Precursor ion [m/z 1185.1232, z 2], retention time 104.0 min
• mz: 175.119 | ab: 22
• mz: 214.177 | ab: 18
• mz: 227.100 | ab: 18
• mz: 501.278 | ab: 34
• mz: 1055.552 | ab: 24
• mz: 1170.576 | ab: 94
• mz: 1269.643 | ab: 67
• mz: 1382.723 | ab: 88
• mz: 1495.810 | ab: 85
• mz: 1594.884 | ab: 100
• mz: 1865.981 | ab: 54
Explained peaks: 175.119 (y1), 501.278 (y4), 1055.552 (y10), 1170.576 (y11), 1269.643 (y12), 1382.723 (y13), 1495.810 (y14), 1594.884 (y15), 1865.981 (y18)
Match: GLSM[+15.9949]VDGVVLLVDASEGPLPQTR 0.90
Mods: oxidation on M4
Chemical formula: C102H173N27O35S
Share of listed intensity explained: 94%
Backbone bonds with an ion: 9 of 22
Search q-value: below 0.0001
Precursor neutral mass: 2368.232 Da

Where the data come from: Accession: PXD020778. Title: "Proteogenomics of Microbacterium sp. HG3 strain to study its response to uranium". Source organism: Microbacterium sp. The sample: strain: HG3. Proteins were subjected to digestion with trypsin. Recorded on Q Exactive HF.